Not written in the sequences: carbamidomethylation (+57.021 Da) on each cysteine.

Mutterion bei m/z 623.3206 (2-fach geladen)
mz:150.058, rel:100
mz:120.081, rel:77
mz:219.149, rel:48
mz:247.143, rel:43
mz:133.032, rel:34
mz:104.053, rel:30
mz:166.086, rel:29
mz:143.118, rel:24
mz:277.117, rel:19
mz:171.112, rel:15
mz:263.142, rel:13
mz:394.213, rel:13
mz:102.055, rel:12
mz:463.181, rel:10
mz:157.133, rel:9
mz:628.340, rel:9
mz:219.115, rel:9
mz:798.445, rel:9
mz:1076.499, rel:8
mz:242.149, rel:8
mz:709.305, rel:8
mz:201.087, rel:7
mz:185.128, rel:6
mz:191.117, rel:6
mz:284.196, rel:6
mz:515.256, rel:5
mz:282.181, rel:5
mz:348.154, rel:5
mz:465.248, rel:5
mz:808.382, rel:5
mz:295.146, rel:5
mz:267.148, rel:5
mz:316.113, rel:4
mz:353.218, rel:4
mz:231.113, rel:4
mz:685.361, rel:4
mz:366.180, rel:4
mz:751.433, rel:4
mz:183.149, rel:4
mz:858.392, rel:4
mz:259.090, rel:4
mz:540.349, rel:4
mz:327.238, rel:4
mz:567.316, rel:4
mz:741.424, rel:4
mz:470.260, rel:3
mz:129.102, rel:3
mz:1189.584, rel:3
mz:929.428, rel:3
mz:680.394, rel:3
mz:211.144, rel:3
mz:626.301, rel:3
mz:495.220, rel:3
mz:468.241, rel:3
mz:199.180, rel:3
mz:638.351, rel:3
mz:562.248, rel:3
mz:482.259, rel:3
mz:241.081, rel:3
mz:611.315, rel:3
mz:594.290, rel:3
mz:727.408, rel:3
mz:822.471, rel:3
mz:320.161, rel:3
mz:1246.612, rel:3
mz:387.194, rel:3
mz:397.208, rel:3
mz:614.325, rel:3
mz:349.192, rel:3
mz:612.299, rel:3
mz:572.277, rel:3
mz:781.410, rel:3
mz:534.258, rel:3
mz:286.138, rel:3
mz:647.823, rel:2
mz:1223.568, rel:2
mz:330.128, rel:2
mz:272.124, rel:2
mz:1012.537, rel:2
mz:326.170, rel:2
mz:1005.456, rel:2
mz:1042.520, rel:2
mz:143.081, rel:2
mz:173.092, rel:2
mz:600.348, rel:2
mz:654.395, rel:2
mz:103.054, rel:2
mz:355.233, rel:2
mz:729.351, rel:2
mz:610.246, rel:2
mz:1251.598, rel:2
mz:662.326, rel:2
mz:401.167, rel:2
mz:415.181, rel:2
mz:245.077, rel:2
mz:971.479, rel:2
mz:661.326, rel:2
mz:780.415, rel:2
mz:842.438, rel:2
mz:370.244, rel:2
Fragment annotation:
166.086  y1 +F
185.128  b2 +AL
242.149  b3 +G
355.233  b4 +I
470.260  b5 +D
567.316  b6 +P
680.394  b7 +I
751.433  b8 +A
822.471  b9 +A
277.117  y2-H2O
157.133  a2
327.238  a4
272.124  internal AAE
282.181  internal PIA
284.196  internal LGI
286.138  internal GID
326.170  internal IDP
330.128  internal AEE
353.218  internal PIAA
397.208  internal DPIA
401.167  internal AAEE
482.259  internal PIAAE
102.055  imm E
120.081  imm F
Best match: ALGIDPIAAEEF (confidence 99%)
Mods: none | Mass error: -1.8 ppm | Explained intensity: 28% | Bonds covered: 9 of 11 | Organism: Homo sapiens | Order not shown by the fragments: A1-L2

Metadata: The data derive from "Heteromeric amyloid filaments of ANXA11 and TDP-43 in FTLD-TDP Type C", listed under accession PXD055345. In terms of species, the sample is from Homo sapiens. Sample details: material: prefrontal cortex, sarkosyl-insoluble filament extract; clinical group: FTLD-TDP type C; extract: sarkosyl-insoluble, chymotrypsin digest; fraction: 1. For digestion, chymotrypsin was used. Instrument = Q Exactive Plus; fragmentation = HCD.